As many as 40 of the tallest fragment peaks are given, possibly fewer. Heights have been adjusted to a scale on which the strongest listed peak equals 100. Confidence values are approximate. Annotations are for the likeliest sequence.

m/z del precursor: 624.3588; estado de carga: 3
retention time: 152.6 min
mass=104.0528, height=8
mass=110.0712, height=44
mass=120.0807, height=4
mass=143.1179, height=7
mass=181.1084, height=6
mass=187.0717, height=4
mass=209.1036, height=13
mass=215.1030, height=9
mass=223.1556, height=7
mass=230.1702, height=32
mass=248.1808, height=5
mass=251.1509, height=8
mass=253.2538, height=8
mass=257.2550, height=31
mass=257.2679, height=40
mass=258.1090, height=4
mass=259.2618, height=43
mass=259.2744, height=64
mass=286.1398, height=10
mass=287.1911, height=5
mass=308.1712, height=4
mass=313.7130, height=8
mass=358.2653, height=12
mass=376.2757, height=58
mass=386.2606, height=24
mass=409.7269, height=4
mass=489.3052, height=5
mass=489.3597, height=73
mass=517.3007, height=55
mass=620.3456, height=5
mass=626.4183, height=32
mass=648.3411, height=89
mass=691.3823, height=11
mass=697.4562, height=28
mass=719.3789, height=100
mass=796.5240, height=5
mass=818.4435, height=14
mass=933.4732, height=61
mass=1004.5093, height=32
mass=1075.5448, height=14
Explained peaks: 104.0528 M immonium | 110.0712 H immonium | 181.1084 AH-CO internal | 187.0717 DA internal | 209.1036 AH internal | 215.1030 VD internal | 223.1556 HL-CO internal | 230.1702 intact tag | 251.1509 HL internal | 258.1090 DAA internal | 286.1398 AVD internal | 287.1911 b1 | 308.1712 VAH internal | 313.7130 y3++ | 358.2653 a2 | 376.2757 y1 | 386.2606 b2 | 489.3052 a3 | 489.3597 y2 | 517.3007 b3 | 620.3456 a4 | 626.4183 y3 | 648.3411 b4 | 691.3823 a5 | 697.4562 y4 | 719.3789 b5 | 796.5240 y5 | 818.4435 b6 | 933.4732 b7 | 1004.5093 b8 | 1075.5448 b9
Likeliest peptide: (+229.16)-GVMMAVDAAVAHLK(+229.16) (confidence 0.99)
PTMs: a TMT 6/10/11-plex tag on the N-terminus and a TMT 6/10/11-plex tag on K14
Formula: C77[13C]8H145N19[15N]2O21S2
Calculated monoisotopic mass: 1870.0574 Da
Source protein: Chaperonin GroEL (MGAL_10B065034, A0A8B6GSX9)
Organism: Mytilus galloprovincialis

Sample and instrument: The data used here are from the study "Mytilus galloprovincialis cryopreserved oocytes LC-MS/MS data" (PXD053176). Sample species: Mytilus galloprovincialis. The sample: material: oocytes; multiplexed conditions: seawater control, DMSO 1.5 M, ethylene glycol 1.5 M, each cryoprotectant with flash freezing or monitored slow freezing; fraction: 8. Cleavage enzyme: trypsin. Recorded on LTQ Orbitrap Elite.